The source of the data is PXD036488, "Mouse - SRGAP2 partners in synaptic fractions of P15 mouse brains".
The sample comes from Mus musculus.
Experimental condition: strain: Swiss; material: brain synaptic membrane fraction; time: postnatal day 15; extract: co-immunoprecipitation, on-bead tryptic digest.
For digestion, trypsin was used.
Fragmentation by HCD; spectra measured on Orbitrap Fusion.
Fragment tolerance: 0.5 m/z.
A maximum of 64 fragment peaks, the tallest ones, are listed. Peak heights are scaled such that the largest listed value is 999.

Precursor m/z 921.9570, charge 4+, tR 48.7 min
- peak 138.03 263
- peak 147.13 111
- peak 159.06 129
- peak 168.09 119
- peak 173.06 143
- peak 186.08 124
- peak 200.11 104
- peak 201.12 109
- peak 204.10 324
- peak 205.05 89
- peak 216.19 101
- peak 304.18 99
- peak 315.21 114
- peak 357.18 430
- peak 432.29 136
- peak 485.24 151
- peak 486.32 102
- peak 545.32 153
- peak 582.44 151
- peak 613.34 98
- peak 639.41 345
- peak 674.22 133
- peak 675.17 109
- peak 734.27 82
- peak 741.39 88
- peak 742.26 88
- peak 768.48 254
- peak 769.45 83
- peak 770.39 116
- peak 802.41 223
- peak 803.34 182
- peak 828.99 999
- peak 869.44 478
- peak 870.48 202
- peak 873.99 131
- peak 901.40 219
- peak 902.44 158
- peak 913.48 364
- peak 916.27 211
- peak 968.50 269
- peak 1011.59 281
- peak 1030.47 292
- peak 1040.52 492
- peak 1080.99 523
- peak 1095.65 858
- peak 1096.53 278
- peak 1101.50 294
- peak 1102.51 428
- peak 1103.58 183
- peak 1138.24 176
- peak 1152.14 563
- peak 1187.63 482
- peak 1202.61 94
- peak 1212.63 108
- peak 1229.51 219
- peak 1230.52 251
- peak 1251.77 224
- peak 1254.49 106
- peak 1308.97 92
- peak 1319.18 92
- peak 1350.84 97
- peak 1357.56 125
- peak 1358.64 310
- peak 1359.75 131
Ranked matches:
#1 SLDGAAAAESTDRS(+79.97)PRPTSAPAIAQSQVTEGPGAPIK | less likely, 35%
#2 SLDGAAAAESTDRSPRPTS(+79.97)APAIAQSQVTEGPGAPIK | less likely, 20%
#3 SLDGAAAAES(+79.97)TDRSPRPTSAPAIAQSQVTEGPGAPIK | less likely, 5%
#4 SLDGAAAAESTDRSPRPT(+79.97)SAPAIAQSQVTEGPGAPIK | less likely, 5%
These differ only in where the modification sits.
Labelled peaks (top candidate): y1 +K (147.13); y3 +PI (357.18); y5 +GA (485.24); y6 +P (582.44); y7 +G (639.41); y8 +E (768.48); y9 +T (869.44); y10 +V (968.50); y11 +Q (1096.53); b2 +SL (201.12); b20²⁺ (1011.59); b22²⁺ +PA (1095.65); b23²⁺ +I (1152.14); b24²⁺ +A (1187.63); b25²⁺ +Q (1251.77); b25-H3PO4²⁺ (1202.61); a2 (173.06); y8+i (769.45); y9+i (870.48)